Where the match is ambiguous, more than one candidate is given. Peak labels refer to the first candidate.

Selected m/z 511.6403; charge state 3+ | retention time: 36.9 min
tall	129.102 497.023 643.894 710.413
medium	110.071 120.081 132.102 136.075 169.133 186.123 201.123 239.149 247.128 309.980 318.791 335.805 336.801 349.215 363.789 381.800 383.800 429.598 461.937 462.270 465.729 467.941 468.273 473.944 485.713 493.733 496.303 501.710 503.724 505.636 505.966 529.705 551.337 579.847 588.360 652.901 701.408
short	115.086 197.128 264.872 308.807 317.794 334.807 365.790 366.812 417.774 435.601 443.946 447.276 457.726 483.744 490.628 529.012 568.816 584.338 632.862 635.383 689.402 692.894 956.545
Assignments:
- 132.102: y1+
- 247.128: y2+
- 349.215: b5++
- 551.337: b8++
- 579.847: b9++
- 643.894: b10++
- 701.408: b11++
- 239.149: b2-NH3+
- 120.081: b2-NH3++
- 956.545: b7-NH3+
- 635.383: b10-NH3++
- 692.894: b11-NH3++
- 505.636: parent-H2O+++
- 505.966: parent-NH3+++
- 462.270: int YLKG
- 136.075: imm(Y)
First choice: VRVWRYLKGKDL
ID confidence: probable, 90%
Formula: C72H117N21O16 | Theoretical neutral mass: 1531.8987 Da | Share of listed intensity explained: 25% | Bonds covered: 5 of 11 | Neutral mass: 1531.899 Da | Order not shown by the fragments: V1-R5, Y6-K8

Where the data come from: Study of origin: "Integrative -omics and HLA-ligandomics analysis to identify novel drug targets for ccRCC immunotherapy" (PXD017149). The specimen is from Homo sapiens. HLA ligandomics of clear cell renal cell carcinoma tumors, paired non-tumor kidney tissue and benign tissues was used to find tumor-exclusive HLA-presented peptides. These were intersected with ccRCC-enriched pathway genes from transcriptomics to propose immunotherapy targets. Experimental condition: material: tumor tissue; clinical group: clear cell renal cell carcinoma; extract: HLA class II peptides (Tü39 and L243 immunoprecipitation). Enzyme field: none; sample not digested. Data were collected with HCD fragmentation on LTQ Orbitrap.